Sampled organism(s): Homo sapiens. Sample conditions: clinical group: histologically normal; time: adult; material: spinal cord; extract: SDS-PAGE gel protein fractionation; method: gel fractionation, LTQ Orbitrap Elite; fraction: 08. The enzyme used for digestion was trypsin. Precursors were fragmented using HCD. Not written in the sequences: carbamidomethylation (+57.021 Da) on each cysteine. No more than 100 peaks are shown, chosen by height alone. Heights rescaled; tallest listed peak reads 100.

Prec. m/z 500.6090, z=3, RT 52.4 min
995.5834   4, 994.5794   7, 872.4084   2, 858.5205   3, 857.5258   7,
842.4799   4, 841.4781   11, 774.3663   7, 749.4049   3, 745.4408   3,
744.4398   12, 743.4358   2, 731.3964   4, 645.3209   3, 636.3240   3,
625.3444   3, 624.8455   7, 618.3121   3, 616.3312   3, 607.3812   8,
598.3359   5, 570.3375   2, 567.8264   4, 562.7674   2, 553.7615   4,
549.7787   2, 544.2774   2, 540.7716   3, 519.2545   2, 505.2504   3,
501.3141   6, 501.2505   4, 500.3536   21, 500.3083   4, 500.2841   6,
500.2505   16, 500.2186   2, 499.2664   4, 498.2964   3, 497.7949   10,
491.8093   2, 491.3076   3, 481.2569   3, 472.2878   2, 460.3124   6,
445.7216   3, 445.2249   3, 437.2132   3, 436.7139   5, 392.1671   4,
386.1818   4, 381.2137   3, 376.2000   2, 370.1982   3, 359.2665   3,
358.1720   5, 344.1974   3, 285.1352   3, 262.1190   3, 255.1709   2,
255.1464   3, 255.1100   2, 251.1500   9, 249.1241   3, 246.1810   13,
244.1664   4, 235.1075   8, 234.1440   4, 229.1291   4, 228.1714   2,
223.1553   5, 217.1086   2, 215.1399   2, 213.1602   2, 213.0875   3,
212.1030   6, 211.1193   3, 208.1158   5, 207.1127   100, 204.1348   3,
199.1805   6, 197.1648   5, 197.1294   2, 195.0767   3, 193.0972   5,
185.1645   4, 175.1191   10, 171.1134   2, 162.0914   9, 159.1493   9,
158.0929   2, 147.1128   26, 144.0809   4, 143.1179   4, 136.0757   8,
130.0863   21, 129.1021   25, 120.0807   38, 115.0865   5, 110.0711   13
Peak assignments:
* 110.0711 = immonium H
* 120.0807 = immonium F
* 129.1021 = y1-H2O
* 130.0863 = y1-NH3
* 147.1128 = y1
* 185.1645 = int(LV-CO)
* 197.1294 = int(TL-H2O)
* 207.1127 = a2
* 208.1158 = a2 iso1
* 213.1602 = int(LV)
* 215.1399 = int(TL)
* 223.1553 = int(HL-CO)
* 228.1714 = y2-H2O
* 235.1075 = b2
* 246.1810 = y2
* 249.1241 = int(FT)
* 251.1500 = int(HL)
* 285.1352 = int(HF)
* 359.2665 = y3
* 386.1818 = int(HFT)
* 460.3124 = y4
* 497.7949 = y8²⁺
* 498.2964 = y8²⁺ iso1
* 499.2664 = int(LHFT)
* 562.7674 = b9-NH3²⁺
* 607.3812 = y5
* 624.8455 = y10-NH3²⁺
* 625.3444 = y10-NH3²⁺ iso1
* 744.4398 = y6
* 745.4408 = y6 iso1
* 857.5258 = y7
* 994.5794 = y8
* 995.5834 = y8 iso1
Peptide call: SFN(+0.98)RHLHFTLVK (firm, 98%)
Modifications: deamidation on N3 | Calculated mass: 1498.8045 Da | Error: +0.5 ppm | Share of listed intensity explained: 56% | Cleavages seen: 9 of 11 | Neutral mass: 1498.805 Da